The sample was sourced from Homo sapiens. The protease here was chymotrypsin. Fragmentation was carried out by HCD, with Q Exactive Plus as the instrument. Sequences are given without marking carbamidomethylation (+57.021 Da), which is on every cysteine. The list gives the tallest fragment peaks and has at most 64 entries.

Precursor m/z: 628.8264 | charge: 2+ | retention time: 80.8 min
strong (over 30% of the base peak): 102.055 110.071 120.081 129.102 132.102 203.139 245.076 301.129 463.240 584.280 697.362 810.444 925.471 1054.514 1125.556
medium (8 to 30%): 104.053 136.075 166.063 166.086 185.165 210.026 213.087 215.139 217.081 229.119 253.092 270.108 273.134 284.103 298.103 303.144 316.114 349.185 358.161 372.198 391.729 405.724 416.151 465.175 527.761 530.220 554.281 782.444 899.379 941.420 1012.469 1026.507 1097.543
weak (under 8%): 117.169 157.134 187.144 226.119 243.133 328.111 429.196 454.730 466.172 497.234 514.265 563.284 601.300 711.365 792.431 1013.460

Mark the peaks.
102.055 -> immonium E | 132.102 -> y1 | 203.139 -> y2 | 213.087 -> PD internal | 217.081 -> DE-CO internal | 229.119 -> DL internal | 245.076 -> DE internal | 298.103 -> DEA-H2O internal | 316.114 -> DEA internal | 349.185 -> b6++ | 358.161 -> IDE internal | 372.198 -> b3 | 405.724 -> b7++ | 429.196 -> y4-H2O | 454.730 -> b8-NH3++ | 463.240 -> b8++ | 527.761 -> b9++ | 554.281 -> PDLID internal | 563.284 -> b10++ | 584.280 -> b5 | 697.362 -> b6 | 792.431 -> b7-H2O | 810.444 -> b7 | 925.471 -> b8 | 1054.514 -> b9 | 1125.556 -> b10

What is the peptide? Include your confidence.
TNRPDLIDEAL
Chance of being right: 99%

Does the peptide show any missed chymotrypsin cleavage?
n = 1; after L6.